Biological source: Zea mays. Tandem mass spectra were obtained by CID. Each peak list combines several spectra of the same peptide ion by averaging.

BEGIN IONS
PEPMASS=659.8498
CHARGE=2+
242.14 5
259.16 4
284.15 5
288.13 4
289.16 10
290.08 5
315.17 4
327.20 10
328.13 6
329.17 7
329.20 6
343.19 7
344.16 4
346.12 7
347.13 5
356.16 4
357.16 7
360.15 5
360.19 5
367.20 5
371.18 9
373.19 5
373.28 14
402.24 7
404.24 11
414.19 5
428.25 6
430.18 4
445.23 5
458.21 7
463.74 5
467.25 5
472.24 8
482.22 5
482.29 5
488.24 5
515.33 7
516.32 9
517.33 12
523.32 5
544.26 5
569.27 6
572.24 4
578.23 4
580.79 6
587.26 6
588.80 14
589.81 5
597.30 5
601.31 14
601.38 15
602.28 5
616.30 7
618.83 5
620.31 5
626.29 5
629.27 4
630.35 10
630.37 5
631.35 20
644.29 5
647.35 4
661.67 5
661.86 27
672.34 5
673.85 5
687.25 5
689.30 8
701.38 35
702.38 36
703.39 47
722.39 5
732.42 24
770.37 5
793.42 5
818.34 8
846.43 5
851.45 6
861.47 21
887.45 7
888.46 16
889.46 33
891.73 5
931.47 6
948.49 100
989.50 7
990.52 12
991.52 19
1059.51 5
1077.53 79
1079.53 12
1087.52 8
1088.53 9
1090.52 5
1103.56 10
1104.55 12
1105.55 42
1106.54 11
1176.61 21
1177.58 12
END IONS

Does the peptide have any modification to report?
No reportable modification.

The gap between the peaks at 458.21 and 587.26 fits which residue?
The residue matching the gap of 129.05 is glutamate (E), residue mass 129.04.

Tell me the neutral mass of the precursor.
That works out to 1317.685 Da: (m/z − 1.00728) × 2.

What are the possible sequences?
AAVESEMEVLLK, very high, 99%

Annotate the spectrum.
b3 (242.14), internal ESE (346.12), internal MEV (360.15), b4 (371.18), y3 (373.28), b5 (458.21), b6-H2O (569.27), b6 (587.26), y10++ (588.80), y5 (601.38), y6 (732.42), y7 (861.47), y8-NH3 (931.47), y8 (948.49), b10 (1059.51), y9 (1077.53), y10 (1176.61)

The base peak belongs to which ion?
The identity of the m/z 948.49 peak is y8: the last 8 residues (SEMEVLLK), charge 1+.

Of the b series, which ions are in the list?
b3, b4, b5, b6 and b10.